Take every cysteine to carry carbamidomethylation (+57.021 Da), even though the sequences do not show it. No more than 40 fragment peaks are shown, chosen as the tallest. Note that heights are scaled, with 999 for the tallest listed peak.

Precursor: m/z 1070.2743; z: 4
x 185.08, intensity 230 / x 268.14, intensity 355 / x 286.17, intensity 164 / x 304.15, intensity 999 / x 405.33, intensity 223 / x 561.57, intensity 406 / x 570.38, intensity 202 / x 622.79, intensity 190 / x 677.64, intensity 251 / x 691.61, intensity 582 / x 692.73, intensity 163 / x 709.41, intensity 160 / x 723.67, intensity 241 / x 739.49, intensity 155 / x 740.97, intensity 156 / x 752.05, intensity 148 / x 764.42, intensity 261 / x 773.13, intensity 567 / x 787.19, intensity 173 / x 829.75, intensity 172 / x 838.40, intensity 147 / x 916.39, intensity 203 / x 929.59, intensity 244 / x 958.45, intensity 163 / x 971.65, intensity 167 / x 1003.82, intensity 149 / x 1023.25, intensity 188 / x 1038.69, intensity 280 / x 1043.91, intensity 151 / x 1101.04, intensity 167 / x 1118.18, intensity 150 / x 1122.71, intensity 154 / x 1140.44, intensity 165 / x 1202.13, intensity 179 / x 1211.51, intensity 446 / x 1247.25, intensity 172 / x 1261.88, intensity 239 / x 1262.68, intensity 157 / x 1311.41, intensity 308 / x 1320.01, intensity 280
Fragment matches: y3+ (304.15) | y4+ (405.33) | y21++ (1118.18) | y23++ (1211.51) | y24++ (1261.88) | y25++ (1311.41) | b3+ (286.17) | b7+ (739.49) | b8+ (838.40) | b10+ (1038.69) | b11++ (570.38) | b13++ (691.61) | b14++ (773.13) | b15++ (829.75) | b17++ (929.59) | b18++ (958.45) | y23-H2O++ (1202.13) | b3-H2O+ (268.14) | b11-NH3+ (1122.71)
Proposed peptides:
1) IGDHTTNVAETIEYLVTGETPTAERPKNDASNYATITPST (prob. 90%)
PTMs: none | Theoretical neutral mass: 4277.0612 Da | Bonds covered: 14 of 39 | Source protein: Phosphate-specific transport system accessory protein PhoU (Mchl_5184, B7KVL1) | Protein's organism: Methylorubrum extorquens | Stretches of unproven order: I1-D3, H4-N7, A9-E10, I12-E13, T20-I36, P38-T40

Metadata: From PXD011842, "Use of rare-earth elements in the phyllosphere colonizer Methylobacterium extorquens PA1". Taxonomy: Methylorubrum extorquens PA1. Sample details: strain: PA1; material: bacterial cells. The proteins underwent trypsin digestion. The peptide ions were fragmented by HCD; the mass spectrometer was Orbitrap Fusion. Fragment tolerance: 0.5 m/z.